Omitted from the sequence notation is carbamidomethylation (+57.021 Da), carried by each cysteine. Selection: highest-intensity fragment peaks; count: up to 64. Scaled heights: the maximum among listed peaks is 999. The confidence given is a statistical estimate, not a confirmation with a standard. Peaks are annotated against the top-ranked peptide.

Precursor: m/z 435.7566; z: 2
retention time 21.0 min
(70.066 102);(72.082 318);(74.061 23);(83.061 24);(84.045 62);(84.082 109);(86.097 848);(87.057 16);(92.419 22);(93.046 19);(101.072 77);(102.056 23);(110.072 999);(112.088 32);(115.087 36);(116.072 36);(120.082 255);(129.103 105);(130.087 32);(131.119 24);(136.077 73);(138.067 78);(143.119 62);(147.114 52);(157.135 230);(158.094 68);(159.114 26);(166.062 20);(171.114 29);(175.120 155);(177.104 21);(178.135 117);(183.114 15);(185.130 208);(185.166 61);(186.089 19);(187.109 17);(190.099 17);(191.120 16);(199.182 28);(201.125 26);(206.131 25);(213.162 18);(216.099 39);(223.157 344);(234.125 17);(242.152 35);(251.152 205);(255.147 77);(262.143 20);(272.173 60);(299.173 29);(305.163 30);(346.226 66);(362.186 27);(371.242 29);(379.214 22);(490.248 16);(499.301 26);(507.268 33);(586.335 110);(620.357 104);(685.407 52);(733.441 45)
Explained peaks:
- y1, 175.120
- y3, 379.214
- y4, 507.268
- y5, 620.357
- y6, 733.441
- b2, 251.152
- y1-NH3, 158.094
- y2-NH3, 305.163
- y3-NH3, 362.186
- y4-NH3, 490.248
- b3-H2O, 346.226
- a2, 223.157
- internal QG, 186.089
- internal LQ, 242.152
- internal LQG, 299.173
- Q-NH3 immonium, 84.045
- L/I immonium, 86.097
- Q immonium, 101.072
- H immonium, 110.072
- R-NH3 immonium, 112.088
- F immonium, 120.082
Match: HLLQGFR [firm]
Modified residues: none; Molecular formula: C40H63N13O9; Monoisotopic mass: 869.4872 Da; Intensity explained: 59%
Looks chimeric with: LAVSQVPR (2+, m/z 435.27): b2 185.130, y2 272.173, y3 371.242, y4 499.301, y5 586.335, y6 685.407

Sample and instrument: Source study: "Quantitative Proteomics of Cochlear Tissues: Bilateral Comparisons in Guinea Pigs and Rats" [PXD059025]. The study covers Rattus norvegicus and Cavia porcellus. Recorded for this sample: run type: fraction series; material: cochlea (whole tissue); health: healthy; extract: SDS-PAGE in-gel trypsin digest; fraction: gel slice 4. Protein cleavage by trypsin. Fragmentation by HCD; spectra measured on Q Exactive.